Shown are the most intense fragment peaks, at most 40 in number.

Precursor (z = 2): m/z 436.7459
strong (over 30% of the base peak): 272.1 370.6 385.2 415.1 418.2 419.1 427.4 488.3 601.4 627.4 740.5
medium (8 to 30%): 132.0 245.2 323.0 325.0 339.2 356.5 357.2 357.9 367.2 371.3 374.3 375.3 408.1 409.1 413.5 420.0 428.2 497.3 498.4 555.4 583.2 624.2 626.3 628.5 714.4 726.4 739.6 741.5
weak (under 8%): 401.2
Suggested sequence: (carb)-DLLNNLK 0.80
Peak annotations: y3 = 374.3, y4 = 488.3, y5 = 601.4, y6 = 714.4, y6²⁺ = 357.9, b2 = 272.1, b3 = 385.2, b6 = 726.4, b3-H2O = 367.2, a3 or y3-NH3 = 357.2, prec-H2O²⁺ = 427.4

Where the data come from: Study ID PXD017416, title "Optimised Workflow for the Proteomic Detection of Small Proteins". Organism: Bacillus subtilis subsp. subtilis str. 168. Recorded for this sample: strain: 168 trp+; material: cells; extract: Lys-C digest; method: LTQ Orbitrap Elite, CID. Peptide fragmentation: CID. The fragment scans are low resolution (about ±0.5 m/z).